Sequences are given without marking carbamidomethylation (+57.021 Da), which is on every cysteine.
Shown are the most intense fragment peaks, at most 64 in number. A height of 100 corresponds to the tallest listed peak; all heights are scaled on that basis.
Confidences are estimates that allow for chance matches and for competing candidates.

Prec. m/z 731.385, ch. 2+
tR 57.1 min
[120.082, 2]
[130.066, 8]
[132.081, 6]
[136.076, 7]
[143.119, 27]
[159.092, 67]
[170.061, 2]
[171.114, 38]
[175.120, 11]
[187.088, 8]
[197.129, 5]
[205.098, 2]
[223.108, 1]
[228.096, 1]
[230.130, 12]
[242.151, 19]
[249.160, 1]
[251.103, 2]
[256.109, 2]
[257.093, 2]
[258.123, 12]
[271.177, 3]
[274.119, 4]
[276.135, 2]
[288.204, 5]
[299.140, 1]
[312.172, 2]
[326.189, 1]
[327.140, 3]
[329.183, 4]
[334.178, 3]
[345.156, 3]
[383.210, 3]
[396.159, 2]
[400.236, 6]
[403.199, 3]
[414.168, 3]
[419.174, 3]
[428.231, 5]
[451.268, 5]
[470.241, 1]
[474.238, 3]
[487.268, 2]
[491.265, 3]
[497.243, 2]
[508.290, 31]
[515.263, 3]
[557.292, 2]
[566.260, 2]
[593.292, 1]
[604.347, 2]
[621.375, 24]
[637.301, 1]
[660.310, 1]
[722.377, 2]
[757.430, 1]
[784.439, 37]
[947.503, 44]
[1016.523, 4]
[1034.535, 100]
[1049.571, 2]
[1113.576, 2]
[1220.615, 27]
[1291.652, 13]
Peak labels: 136.076 immonium Y | 143.119 a(2) | 159.092 immonium W | 171.114 b(2) | 175.120 y(1) | 223.108 int. SY-CO | 230.130 int. AW-CO | 242.151 b(3) | 251.103 int. SY | 256.109 int. WS-H2O | 258.123 int. AW | 271.177 y(2)-NH3 | 274.119 int. WS | 288.204 y(2) | 334.178 int. YIG | 345.156 int. AWS | 396.159 int. SYY-H2O | 400.236 a(4) | 414.168 int. SYY | 428.231 b(4) | 451.268 y(3) | 487.268 a(5) | 491.265 y(4)-NH3 | 497.243 int. YYIG | 508.290 y(4) | 515.263 b(5) | 604.347 y(5)-NH3 | 621.375 y(5) | 722.377 precursor-H2O++ | 784.439 y(6) | 947.503 y(7) | 1016.523 y(8)-H2O | 1034.535 y(8) | 1220.615 y(9) | 1291.652 y(10)
Proposed sequence: GLAWSYYIGYLR (prob. 0.99)
PTMs: none
Explained intensity: 87%
Protein match: Stimulator of interferon genes protein (STING1, Q86WV6)
Precursor neutral mass: 1460.755 Da
Specificity: one end was not made by the enzyme
Residues the ladder does not order: G1-L2

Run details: Source organism: Homo sapiens. Protease for the digest: trypsin. Acquired on Q Exactive with HCD.